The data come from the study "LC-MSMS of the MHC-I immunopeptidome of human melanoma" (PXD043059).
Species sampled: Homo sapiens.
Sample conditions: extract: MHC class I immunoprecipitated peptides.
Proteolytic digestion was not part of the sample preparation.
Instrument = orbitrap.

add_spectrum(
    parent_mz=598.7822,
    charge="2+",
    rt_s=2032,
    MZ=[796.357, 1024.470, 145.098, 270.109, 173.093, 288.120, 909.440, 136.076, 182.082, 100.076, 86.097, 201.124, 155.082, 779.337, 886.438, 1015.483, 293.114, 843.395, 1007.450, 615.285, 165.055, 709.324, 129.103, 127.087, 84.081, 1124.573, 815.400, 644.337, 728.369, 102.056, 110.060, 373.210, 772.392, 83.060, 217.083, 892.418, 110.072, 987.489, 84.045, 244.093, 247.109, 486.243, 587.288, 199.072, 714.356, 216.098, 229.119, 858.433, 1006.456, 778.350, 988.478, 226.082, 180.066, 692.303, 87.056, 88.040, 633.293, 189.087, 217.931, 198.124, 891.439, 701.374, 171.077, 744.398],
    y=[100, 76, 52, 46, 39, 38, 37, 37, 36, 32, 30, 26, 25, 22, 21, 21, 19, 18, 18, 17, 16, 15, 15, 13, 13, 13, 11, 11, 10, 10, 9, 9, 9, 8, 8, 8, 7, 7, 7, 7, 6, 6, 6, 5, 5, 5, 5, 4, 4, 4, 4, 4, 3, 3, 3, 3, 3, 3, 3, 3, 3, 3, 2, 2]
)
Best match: ATDISRQNEY
Conf.: 0.99
Chemical formula: C49H77N15O20
Calculated monoisotopic mass: 1195.5469 Da
Bond coverage: 8 of 9
From protein: High affinity 3',5'-cyclic-AMP phosphodiesterase 7A (PDE7A, Q13946)
Location: 320-329
Neutral mass: 1195.550 Da
Stretches of unproven order: A1-T2
Fragment annotation:
84.045  immonium E-H2O
86.097  immonium L/I
87.056  immonium N
88.040  immonium D
102.056  immonium E
136.076  immonium Y
145.098  a2
155.082  b2-H2O
173.093  b2
182.082  y1
189.087  int(TD-CO)
199.072  int(TD-H2O)
201.124  int(IS)
216.098  int(NE-CO)
217.083  int(TD)
226.082  int(NE-H2O)
229.119  int(DI)
244.093  int(NE)
270.109  b3-H2O
288.120  b3
293.114  y2-H2O
486.243  int(SRQN)
644.337  b6
692.303  y5-NH3
709.324  y5
744.398  a7
772.392  b7
778.350  y6-H2O
779.337  y6-NH3
796.357  y6
886.438  b8
891.439  y7-H2O
892.418  y7-NH3
909.440  y7
987.489  a9
1006.456  y8-H2O
1007.450  y8-NH3
1015.483  b9
1024.470  y8